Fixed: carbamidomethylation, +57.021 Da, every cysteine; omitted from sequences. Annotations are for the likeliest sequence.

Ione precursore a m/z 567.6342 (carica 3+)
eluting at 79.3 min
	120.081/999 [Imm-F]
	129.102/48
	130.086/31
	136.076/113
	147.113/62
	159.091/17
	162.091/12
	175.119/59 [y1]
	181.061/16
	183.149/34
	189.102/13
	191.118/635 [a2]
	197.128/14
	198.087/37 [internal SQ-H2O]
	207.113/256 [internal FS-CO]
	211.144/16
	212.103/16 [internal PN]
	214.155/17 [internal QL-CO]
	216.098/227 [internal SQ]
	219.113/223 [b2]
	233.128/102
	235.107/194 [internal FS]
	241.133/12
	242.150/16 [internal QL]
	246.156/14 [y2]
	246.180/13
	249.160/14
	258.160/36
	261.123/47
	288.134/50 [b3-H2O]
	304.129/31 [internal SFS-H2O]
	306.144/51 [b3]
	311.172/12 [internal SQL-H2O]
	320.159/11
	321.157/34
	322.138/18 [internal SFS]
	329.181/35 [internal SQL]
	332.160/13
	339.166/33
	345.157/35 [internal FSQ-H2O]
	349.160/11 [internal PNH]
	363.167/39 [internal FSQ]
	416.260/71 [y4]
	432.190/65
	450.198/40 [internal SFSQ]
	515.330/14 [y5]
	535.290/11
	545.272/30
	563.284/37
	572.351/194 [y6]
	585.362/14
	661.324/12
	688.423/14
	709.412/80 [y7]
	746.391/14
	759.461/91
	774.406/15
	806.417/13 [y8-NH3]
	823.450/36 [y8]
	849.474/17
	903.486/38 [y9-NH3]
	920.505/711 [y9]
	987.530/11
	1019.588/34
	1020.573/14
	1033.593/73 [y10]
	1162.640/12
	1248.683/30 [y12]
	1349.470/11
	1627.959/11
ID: AFSFSQLPNHGVGLAR, confident, 99%
Matched intensity: 79%; Bonds covered: 12 of 15; Protein match: Phosphoenolpyruvate synthase (ppsA, Q9ZMV4); Precursor neutral mass: 1699.881 Da; Residues whose order the peaks leave open: A1-F2, S5-Q6, G13-L14
Probable co-eluting peptide: IPYASELLVK, 2+, precursor 566.83. Ions: y1 at 147.11, b2 at 211.14, y2 at 246.18, b6 at 661.32, y6 at 688.42, y7 at 759.46, b7 at 774.41

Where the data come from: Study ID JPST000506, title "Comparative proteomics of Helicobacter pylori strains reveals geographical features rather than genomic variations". The sample: organism: Helicobacter pylori. The enzyme used for digestion was trypsin.